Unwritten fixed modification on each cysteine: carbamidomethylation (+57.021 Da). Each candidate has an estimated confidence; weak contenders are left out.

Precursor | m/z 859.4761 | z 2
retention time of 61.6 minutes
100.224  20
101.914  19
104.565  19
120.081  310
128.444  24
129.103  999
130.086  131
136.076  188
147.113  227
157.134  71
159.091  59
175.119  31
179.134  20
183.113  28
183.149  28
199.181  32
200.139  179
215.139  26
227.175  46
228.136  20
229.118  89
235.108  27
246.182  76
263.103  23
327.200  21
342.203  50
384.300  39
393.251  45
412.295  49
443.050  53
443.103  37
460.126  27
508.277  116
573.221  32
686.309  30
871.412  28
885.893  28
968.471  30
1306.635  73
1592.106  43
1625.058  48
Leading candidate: IAKVDNDDLLIDFVK (90%)
Molecular formula: C78H128N18O25
Calculated mass: 1716.9298 Da
Precursor mass error: +4.6 ppm
Explained intensity: 64%
Fragment matches:
y_1	147.113
y_2	246.182
y_3	393.251
y_4	508.277
y_11	1306.635
b_4	412.295
b_8	871.412
y_1-H2O	129.103
y_1-NH3	130.086
a_2	157.134
a_4	384.300
internal DLL	342.203
immonium F	120.081

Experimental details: Experimental condition: material: cell pellet. Protease: trypsin. For these measurements the instrument was Q Exactive.